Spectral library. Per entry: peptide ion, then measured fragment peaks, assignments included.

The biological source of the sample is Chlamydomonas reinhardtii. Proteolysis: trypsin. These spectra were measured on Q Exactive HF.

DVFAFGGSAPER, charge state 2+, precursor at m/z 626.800
120.081 97 imm F
129.102 15
147.113 10
175.119 34 y1
187.107 66 a2
191.118 24 internal FA-CO
205.096 21 internal FG
215.102 84 b2
219.113 31 internal FA
271.144 11
274.117 23
292.127 13
294.181 24
317.148 26
334.139 12
344.155 11
346.176 13
362.170 143 b3
384.186 113 y3-NH3
401.213 49 y3
425.029 12
433.208 48 b4
456.171 12
457.274 17
472.250 32 y4
504.317 125
540.661 16
559.282 42 y5
570.282 14
616.302 187 y6
628.421 19
656.308 30
673.325 912 y7
776.375 37
820.394 999 y8
862.426 138
891.432 643 y9
1038.497 322 y10
Confidence in the match: 0.99

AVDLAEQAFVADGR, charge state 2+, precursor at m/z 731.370
102.055 11 imm E
110.071 22
120.081 23 imm F
136.076 40
143.118 20 a2
147.112 26
155.081 15
157.134 26
159.091 26
169.098 18
171.112 33 b2
175.119 84 y1
178.053 28
186.086 17
201.123 40
204.133 38
232.139 79 y2
241.084 28
257.198 49
281.197 16
286.140 138 b3
289.153 93
300.156 53 internal DLA
303.534 47
372.226 47
418.205 68 y4
419.042 138
420.033 41
664.357 224
713.362 354
717.370 164 y7-H2O
735.378 255 y7
863.431 460 y8
992.476 495 y9
1063.515 999 y10
Confidence in the match: 0.99